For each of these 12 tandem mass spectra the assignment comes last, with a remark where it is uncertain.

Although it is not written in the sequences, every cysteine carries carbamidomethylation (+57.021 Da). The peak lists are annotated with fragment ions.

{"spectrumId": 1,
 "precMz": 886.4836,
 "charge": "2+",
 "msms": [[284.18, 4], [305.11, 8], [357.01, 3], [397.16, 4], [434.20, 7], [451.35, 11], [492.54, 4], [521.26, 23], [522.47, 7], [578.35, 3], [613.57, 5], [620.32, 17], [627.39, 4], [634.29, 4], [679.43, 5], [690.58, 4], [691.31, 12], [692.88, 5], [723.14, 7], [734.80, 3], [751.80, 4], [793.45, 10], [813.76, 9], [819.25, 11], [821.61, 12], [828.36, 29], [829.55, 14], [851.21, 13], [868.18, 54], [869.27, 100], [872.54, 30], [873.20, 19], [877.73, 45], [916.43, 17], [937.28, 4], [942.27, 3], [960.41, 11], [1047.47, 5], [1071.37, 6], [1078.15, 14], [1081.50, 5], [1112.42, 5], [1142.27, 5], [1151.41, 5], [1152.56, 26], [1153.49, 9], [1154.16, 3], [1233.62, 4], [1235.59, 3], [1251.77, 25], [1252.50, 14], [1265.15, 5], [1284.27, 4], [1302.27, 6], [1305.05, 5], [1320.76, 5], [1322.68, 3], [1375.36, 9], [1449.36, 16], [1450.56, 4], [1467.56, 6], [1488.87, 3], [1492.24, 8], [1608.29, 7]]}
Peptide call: no confident match

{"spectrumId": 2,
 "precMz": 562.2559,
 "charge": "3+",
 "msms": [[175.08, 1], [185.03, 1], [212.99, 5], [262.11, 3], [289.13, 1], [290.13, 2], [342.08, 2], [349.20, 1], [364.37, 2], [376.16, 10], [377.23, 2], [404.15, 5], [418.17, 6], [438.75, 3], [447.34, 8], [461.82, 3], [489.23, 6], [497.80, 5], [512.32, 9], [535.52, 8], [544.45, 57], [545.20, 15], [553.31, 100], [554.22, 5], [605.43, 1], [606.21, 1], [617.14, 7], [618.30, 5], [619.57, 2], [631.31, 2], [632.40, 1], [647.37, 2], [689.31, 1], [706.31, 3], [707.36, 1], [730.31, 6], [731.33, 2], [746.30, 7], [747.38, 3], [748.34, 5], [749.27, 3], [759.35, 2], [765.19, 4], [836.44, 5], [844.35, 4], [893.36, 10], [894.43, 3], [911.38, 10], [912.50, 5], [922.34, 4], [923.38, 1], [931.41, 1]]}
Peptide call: unassigned

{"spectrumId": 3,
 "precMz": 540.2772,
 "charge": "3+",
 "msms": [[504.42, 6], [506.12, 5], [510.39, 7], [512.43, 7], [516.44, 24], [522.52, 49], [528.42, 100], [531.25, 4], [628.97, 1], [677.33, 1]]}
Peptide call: no confident match

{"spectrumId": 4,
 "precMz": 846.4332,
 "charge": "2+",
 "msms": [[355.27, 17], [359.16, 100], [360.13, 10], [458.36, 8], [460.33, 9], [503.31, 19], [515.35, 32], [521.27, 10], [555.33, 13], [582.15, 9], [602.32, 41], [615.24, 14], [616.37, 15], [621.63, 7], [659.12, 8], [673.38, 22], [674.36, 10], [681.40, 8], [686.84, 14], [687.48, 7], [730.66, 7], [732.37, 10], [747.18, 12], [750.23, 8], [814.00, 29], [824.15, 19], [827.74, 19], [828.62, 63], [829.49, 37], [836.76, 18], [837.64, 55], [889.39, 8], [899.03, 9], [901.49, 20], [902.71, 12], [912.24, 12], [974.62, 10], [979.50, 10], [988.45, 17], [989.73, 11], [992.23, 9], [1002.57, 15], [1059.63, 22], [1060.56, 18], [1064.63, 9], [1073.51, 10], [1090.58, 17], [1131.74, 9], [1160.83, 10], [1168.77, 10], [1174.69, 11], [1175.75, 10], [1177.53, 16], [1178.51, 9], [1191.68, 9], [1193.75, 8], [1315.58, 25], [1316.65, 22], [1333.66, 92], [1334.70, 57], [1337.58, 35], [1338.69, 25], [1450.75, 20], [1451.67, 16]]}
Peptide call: no reliable match

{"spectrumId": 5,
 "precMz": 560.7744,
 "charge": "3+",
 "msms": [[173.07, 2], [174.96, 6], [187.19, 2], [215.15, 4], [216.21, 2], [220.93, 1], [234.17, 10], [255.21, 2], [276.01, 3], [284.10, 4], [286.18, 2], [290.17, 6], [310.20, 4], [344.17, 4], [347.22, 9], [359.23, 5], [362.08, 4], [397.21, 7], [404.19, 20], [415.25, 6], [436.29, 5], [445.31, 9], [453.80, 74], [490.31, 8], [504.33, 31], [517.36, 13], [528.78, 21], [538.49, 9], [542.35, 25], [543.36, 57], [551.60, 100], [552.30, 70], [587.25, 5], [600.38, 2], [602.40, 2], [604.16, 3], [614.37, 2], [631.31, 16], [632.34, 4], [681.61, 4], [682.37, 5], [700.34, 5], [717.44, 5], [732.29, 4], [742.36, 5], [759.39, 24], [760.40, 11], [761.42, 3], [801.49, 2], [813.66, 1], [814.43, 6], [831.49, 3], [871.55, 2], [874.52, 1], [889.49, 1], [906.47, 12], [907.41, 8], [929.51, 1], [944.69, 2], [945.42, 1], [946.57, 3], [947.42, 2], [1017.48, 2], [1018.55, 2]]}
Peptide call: unassigned

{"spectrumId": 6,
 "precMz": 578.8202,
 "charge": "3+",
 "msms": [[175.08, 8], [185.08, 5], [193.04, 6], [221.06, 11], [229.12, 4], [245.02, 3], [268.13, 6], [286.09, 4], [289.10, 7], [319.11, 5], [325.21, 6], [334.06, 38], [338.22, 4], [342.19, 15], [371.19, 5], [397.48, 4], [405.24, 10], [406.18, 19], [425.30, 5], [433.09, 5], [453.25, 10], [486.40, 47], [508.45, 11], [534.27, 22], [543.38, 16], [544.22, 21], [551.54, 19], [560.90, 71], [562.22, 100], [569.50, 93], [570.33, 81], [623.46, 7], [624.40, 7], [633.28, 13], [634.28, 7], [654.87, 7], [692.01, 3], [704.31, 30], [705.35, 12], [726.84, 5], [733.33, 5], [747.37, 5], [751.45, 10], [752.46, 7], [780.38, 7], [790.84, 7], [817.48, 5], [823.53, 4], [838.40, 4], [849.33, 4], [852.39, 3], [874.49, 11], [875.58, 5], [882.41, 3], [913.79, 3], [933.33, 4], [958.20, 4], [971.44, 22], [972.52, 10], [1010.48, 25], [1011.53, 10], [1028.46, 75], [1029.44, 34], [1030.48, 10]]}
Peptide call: unknown

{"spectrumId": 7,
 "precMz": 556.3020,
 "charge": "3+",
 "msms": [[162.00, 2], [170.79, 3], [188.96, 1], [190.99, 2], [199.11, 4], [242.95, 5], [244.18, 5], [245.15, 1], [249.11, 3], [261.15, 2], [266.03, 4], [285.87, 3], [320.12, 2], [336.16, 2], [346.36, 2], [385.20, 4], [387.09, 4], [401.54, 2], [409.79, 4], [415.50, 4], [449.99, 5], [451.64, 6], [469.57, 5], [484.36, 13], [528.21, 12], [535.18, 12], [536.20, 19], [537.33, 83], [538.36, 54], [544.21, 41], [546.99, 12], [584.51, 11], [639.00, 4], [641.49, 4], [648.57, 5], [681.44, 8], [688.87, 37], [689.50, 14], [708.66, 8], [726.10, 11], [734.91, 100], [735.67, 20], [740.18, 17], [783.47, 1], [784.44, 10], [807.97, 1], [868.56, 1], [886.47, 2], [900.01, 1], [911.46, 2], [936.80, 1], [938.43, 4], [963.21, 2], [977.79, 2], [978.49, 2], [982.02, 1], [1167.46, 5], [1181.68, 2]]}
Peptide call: unknown

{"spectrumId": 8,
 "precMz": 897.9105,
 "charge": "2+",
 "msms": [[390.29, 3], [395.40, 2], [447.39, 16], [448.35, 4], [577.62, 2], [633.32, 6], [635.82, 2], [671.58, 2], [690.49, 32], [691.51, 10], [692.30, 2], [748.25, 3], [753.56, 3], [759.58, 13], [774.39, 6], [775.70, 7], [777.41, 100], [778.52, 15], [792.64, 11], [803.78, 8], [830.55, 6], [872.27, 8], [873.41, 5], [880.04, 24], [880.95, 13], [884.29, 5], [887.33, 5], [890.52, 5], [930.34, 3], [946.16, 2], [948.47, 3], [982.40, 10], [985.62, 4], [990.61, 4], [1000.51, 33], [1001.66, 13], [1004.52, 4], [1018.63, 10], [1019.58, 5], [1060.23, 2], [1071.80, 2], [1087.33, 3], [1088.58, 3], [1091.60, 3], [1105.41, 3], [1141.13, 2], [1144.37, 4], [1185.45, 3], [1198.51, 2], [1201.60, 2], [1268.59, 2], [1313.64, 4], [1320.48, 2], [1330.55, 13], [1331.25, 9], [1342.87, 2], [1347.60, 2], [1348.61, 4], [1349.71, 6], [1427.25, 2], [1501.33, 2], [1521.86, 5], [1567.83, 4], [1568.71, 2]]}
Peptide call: unidentified

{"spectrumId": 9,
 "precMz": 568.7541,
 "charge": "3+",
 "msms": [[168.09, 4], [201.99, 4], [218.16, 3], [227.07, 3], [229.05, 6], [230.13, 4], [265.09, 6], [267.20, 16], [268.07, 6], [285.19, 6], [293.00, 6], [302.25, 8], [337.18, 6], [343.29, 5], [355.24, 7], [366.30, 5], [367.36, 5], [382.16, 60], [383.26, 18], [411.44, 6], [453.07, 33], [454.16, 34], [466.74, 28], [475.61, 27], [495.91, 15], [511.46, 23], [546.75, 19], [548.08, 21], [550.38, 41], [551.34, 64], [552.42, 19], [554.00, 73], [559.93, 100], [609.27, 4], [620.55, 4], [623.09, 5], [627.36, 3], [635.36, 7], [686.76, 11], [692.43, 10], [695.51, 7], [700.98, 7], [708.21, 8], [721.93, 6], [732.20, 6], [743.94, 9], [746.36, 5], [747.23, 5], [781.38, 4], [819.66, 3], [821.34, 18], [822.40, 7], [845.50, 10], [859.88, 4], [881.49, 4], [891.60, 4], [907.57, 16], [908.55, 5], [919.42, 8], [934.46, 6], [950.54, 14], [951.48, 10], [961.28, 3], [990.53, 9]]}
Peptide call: no confident match

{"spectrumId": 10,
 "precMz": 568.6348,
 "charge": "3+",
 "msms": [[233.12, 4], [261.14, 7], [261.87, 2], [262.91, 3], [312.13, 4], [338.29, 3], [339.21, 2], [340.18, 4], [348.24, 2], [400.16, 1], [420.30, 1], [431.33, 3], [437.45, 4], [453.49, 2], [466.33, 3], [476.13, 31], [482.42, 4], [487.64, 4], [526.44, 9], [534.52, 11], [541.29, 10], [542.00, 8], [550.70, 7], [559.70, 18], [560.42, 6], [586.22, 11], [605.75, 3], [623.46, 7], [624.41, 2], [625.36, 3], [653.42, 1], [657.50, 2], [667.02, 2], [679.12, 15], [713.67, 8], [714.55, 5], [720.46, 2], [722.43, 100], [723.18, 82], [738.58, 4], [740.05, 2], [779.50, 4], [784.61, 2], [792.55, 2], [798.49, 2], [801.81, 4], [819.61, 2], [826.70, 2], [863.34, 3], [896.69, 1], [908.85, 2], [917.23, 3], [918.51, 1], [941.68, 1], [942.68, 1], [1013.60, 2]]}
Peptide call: none found

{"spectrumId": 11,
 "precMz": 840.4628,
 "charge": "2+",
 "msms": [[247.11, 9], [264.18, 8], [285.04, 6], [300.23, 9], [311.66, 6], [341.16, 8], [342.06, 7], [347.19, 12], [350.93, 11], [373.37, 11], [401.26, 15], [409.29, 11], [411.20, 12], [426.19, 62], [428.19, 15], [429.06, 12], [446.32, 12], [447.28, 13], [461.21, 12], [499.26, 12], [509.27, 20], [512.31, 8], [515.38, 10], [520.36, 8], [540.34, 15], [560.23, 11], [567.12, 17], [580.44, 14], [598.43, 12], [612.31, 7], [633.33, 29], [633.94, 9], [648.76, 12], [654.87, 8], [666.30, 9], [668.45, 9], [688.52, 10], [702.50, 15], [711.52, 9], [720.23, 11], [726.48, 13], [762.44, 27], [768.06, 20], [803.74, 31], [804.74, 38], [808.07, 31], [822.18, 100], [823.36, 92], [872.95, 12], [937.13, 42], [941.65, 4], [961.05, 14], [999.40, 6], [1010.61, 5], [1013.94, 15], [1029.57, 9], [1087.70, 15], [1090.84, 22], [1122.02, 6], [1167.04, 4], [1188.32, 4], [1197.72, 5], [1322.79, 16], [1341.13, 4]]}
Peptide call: none found

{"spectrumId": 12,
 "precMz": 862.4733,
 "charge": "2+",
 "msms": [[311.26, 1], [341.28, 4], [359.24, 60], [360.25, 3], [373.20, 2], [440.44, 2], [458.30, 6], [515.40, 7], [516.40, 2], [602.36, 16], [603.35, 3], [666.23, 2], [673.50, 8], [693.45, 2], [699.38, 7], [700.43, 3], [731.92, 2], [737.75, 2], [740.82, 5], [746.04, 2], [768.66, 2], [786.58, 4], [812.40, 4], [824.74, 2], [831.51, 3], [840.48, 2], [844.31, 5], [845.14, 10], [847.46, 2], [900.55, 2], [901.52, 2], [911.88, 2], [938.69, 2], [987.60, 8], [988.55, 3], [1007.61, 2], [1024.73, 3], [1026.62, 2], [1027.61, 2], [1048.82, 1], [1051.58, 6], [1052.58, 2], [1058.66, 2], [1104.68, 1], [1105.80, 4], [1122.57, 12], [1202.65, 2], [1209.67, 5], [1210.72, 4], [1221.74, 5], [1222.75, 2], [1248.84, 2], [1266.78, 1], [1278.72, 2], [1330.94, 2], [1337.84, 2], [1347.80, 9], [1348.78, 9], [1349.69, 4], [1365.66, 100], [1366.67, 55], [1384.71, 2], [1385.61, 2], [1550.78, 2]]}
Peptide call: no confident match

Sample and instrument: The sample material stems from Homo sapiens. CHAPS lysis, anti-NRBP1/2 or IgG immunoprecipitation on Protein G Dynabeads, 4–12% Bis-Tris gel, in-gel trypsin digestion; nanoLC C18 on LTQ Orbitrap XL (TOP5) or Orbitrap Elite (TOP25), data-dependent acquisition. Proteins were proteolysed with trypsin. Fragments were measured at unit resolution, so match them within 0.5 m/z.